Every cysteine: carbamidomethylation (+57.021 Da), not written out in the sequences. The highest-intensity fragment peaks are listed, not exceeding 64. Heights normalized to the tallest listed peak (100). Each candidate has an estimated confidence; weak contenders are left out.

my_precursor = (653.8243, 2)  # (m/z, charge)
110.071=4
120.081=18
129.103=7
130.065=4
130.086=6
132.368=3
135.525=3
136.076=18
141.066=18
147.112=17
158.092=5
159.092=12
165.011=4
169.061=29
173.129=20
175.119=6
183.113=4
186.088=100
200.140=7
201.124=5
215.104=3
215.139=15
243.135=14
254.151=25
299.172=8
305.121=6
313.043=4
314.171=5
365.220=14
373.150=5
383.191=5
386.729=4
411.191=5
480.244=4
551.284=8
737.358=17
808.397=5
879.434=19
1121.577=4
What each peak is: 147.11 = y1 +K, 365.22 = y3 +FA, 480.24 = y4 +D, 551.28 = y5 +A, 737.36 = y6 +W, 808.40 = y7 +A, 879.43 = y8 +A, 1121.58 = y10 +LE, 186.09 = b2 +AN, 299.17 = b3 +L, 129.10 = y1-H2O, 130.09 = y1-NH3, 200.14 = y2-H2O, 201.12 = y2-NH3, 169.06 = b2-NH3, 411.19 = b4-NH3, 158.09 = a2, 215.14 = internal LE-CO, 243.14 = internal LE, 314.17 = internal LEA, 373.15 = internal WAD, 120.08 = Imm-F, 159.09 = Imm-W
First choice: ANLEAAWADFAK (0.99)
Formula: C60H87N15O18; Error: -1.0 ppm; Share of listed intensity explained: 72%; Cleavages seen: 9 of 11; From protein: D-lactate dehydrogenase (cytochrome) (SMACR_00187, A0A8S9A489); Position in protein: 123-134; Observed mass: 1305.634 Da; Order taken from the database: A1-N2, F10-A11

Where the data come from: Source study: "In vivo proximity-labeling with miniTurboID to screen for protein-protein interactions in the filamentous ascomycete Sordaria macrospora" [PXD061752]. The sample comes from Sordaria macrospora. Conditions of this sample: material: mycelium, biotin affinity-enriched proteins; medium: Biomalt maize medium. Digestion of the proteins employed trypsin. Instrument used: Q Exactive HF. Note that fragments of known charge are reported as if singly charged.